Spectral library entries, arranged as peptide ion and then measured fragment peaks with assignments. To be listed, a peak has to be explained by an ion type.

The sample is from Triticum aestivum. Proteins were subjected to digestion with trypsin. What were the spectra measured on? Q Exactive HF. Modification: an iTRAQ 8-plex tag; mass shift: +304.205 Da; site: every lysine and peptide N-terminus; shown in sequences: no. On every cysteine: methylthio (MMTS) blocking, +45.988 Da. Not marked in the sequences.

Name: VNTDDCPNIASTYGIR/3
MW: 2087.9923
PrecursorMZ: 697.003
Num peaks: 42
136.0752 7 immonium Y
158.0920 6 y1-17
175.1185 19 y1
184.1077 8 PN-28 internal
212.1024 46 PN internal
216.0973 3 NT internal
271.1760 4 y2-17
305.2089 6 whole tag
325.1864 7 PNI internal
328.1974 8 y3-17
332.1081 3 TDD internal
345.2237 10 y3
361.0991 3 CPN internal
376.2825 5 a1
404.2773 41 b1
409.1710 3 STYG internal
446.1519 3 NTDD internal
491.2603 6 y4-17
508.2871 12 y4
518.3201 20 b2
546.2960 3 y10^2+
609.3340 15 y5
619.3671 6 b3
678.3555 3 y6-18
734.3942 14 b4
749.3922 7 y7-18
767.4026 100 y7
831.4089 4 b5-18
832.3964 4 b5-17
849.4203 72 b5
880.4866 20 y8
970.4215 8 a6
977.5046 3 y9-17
980.4065 3 b6-18
994.5284 17 y9
998.4163 55 b6
1074.5563 8 y10-17
1091.5811 16 y10
1181.5215 3 a8
1191.5020 3 b8-18
1192.4916 3 b8-17
1209.5125 32 b8
Confidence: secure

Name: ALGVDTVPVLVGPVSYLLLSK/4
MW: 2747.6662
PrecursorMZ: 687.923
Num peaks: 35
136.0752 32 immonium Y
155.0810 9 GP internal
169.1330 58 VP-28 internal
197.1279 57 VP internal
199.0710 12 DT-18 internal
217.0815 9 DT internal
254.1493 10 VGP internal
266.1494 7 PVS-18 internal
284.1600 7 PVS internal
305.2116 12 whole tag
310.2117 51 PVL internal
367.2327 7 LVGP internal
376.2479 42 b1
409.2802 12 VPVL internal
451.3159 49 y1
466.3012 10 PVLVG internal
489.3308 33 b2
538.3479 100 y2
546.3528 62 b3
560.3074 6 PVSYL internal
617.4257 7 a4
645.4215 39 b4
651.4308 67 y3
760.4465 52 b5
764.5151 36 y4
843.4843 79 b6-18
861.4946 59 b6
877.5925 13 y5
932.5660 6 a7
942.5540 27 b7-18
960.5615 55 b7
1127.6951 12 y7
1156.6743 9 b9
1323.8068 10 y9
1380.8335 16 y10
Confidence: secure